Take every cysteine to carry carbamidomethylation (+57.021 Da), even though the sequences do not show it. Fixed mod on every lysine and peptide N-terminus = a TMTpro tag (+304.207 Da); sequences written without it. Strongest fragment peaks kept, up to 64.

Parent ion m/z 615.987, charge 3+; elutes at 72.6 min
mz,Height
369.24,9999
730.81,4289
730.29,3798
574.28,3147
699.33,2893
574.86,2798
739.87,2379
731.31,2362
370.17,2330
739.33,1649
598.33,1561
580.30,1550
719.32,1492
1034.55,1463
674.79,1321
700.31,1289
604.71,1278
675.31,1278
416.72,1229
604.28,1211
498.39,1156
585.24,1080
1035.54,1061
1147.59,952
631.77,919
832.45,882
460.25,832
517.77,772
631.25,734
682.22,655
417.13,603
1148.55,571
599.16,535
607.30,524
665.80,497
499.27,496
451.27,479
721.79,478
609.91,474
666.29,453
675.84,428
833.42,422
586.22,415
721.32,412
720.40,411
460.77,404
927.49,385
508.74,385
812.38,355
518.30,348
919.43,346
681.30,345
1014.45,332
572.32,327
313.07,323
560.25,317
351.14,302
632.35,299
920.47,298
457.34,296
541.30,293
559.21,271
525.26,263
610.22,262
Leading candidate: DALDLSDINSEPPR
Confidence in the match: very strong, 99%
Protein match: Membrane-associated tyrosine- and threonine-specific cdc2-inhibitory kinase (PKMYT1, Q99640); Residues: 464-477; Protein's organism: Homo sapiens; Observed mass: 1844.939 Da
Matched peaks: 369.24 -> y(3) | 370.17 -> y(3) isotope | 416.72 -> b(5)++ | 460.25 -> b(6)++ | 498.39 -> y(4) | 499.27 -> y(4) isotope | 508.74 -> b(7)-H2O++ | 517.77 -> b(7)++ | 574.28 -> b(8)++ | 585.24 -> y(5) | 586.22 -> y(5) isotope | 604.28 -> b(3) | 631.77 -> b(9)++ | 665.80 -> b(10)-H2O++ | 674.79 -> b(10)++ | 681.30 -> y(6)-H2O | 699.33 -> y(6) | 700.31 -> y(6) isotope | 719.32 -> b(4) | 720.40 -> b(4) isotope | 730.81 -> b(11)-H2O++ | 739.33 -> b(11)++ | 812.38 -> y(7) | 832.45 -> b(5) | 833.42 -> b(5) isotope | 919.43 -> b(6) | 927.49 -> y(8) | 1014.45 -> y(9) | 1034.55 -> b(7) | 1035.54 -> b(7) isotope | 1147.59 -> b(8) | 1148.55 -> b(8) isotope

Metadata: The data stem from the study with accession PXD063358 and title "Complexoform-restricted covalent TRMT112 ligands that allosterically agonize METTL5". This sample is of Homo sapiens origin. Sample details: strain: Ramos; material: cells; extract: streptavidin enrichment of probe-labelled proteins (protein-directed ABPP); method: TMT multiplex, MS3, Orbitrap; multiplexed conditions: DMSO or competitors FWG-1A, FWG-1B, FWG-2A, FWG-2B (50 µM, 3 h) followed by alkyne probes FWG-3A, FWG-3B, FWG-4A, FWG-4B (10 µM, 1 h); fraction: 04. Digestion: trypsin. Fragment ions were generated by CID. MS2 resolution: low (0.5 m/z tolerance).